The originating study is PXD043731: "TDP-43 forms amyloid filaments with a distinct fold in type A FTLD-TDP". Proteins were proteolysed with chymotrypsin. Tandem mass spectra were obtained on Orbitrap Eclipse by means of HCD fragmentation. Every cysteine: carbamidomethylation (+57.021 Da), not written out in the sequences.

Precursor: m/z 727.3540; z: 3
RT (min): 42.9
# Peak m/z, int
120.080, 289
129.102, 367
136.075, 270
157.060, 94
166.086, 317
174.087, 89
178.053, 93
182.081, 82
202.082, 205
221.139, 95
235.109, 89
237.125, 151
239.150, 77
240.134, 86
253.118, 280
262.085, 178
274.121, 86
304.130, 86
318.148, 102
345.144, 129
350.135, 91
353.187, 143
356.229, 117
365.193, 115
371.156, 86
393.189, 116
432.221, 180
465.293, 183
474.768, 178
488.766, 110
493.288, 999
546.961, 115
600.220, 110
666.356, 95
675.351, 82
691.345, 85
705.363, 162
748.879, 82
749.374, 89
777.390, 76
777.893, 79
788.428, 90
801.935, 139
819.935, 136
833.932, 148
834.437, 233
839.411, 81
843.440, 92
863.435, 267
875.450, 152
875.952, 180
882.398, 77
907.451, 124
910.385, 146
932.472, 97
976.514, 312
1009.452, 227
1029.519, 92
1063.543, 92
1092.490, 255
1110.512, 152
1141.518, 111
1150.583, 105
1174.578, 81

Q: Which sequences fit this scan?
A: KQVHPDTGISSKAM[Oxidation]GIM[Oxidation]NSF
Confidence: 99%

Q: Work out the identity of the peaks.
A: b2-H2O++ = 120.080 | y1 = 166.086 | int NS-CO = 174.087 | int NS = 202.082 | y2-H2O = 235.109 | b2-H2O = 239.150 | b2-NH3 = 240.134 | y2 = 253.118 | int M[Oxidation]N = 262.085 | int M[Oxidation]GI = 318.148 | y3-NH3 = 350.135 | b6++ = 353.187 | b3 = 356.229 | int QVH = 365.193 | int PDTG = 371.156 | b8++ = 432.221 | a4 = 465.293 | b9++ = 488.766 | b4 = 493.288 | b13-H2O++ = 666.356 | b6 = 705.363 | b14++ = 748.879 | b15++ = 777.390 | b15++ iso1 = 777.893 | b16++ = 833.932 | b16++ iso1 = 834.437 | b8 = 863.435 | b17++ = 907.451 | b9 = 976.514 | b10 = 1063.543 | b11 = 1150.583

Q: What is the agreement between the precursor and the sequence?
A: The error is 0.0 ppm, given a calculated m/z of 727.3540.